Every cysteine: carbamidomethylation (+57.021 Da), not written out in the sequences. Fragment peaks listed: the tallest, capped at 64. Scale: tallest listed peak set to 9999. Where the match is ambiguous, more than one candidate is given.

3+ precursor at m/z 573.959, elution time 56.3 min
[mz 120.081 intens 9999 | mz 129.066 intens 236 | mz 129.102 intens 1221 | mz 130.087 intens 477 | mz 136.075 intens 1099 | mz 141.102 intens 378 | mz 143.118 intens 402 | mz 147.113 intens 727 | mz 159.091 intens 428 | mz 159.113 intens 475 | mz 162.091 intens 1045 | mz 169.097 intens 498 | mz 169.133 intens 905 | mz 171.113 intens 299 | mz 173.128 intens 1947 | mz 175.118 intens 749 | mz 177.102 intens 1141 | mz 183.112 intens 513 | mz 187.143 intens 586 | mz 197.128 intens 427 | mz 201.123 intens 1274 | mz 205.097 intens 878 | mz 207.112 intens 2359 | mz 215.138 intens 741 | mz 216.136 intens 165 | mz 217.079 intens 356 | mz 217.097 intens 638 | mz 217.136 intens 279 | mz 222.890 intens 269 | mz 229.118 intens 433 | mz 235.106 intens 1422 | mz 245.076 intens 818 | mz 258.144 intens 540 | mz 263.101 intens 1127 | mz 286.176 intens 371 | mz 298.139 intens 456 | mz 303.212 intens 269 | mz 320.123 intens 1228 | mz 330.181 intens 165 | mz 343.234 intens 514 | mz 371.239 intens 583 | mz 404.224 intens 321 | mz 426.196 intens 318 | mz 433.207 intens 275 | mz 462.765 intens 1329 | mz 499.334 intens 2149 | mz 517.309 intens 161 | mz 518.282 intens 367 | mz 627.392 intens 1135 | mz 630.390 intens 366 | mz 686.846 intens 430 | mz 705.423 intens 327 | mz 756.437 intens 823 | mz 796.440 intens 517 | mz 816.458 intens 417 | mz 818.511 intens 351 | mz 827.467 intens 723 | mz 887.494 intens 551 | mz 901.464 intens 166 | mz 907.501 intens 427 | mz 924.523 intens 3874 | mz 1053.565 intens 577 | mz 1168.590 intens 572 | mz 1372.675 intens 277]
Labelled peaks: 147.113: y1 +K, 303.212: y2 +R, 499.334: y4 +PV, 627.392: y5 +Q, 756.437: y6 +E, 827.467: y7 +A, 924.523: y8 +P, 462.765: y8++, 1053.565: y9 +E, 1168.590: y10 +D, 1372.675: y12 +GF, 686.846: y12++, 235.106: b2 +FS, 129.102: y1-H2O, 130.087: y1-NH3, 907.501: y8-NH3, 518.282: y9-H2O++, 217.097: b2-H2O, 330.181: b3-H2O, 207.112: a2, 141.102: int(PA-CO), 143.118: int(LG-CO), 169.097: int(PA), 169.133: int(PV-CO), 171.113: int(LG), 173.128: int(SL-CO), 177.102: int(GF-CO), 183.112: int(SL-H2O), 197.128: int(PV), 201.123: int(SL), 205.097: int(GF), 217.079: int(DE-CO), 245.076: int(DE), 258.144: int(SLG), 263.101: int(FD), 298.139: int(EPA), 320.123: int(GFD), 426.196: int(PAEQ), 433.207: int(LGFD), 120.081: F immonium
Suggested sequence: FSLGFDEPAEQPVRK
P(correct): 99%
Other candidates: none found
PTMs: none | Share of listed intensity explained: 80% | Protein: Jupiter microtubule associated homolog 1 (Jpt1, P97825) | Protein's organism: Mus musculus | Neutral mass: 1718.855 Da | Order not shown by the fragments: F1-S2, G4-F5, P12-V13

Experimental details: The sample material stems from Mus musculus. Sample details: material: male germ cells; fraction: fraction 2. Digestion protease: trypsin. Fragmentation: HCD; instrument: Q Exactive HF.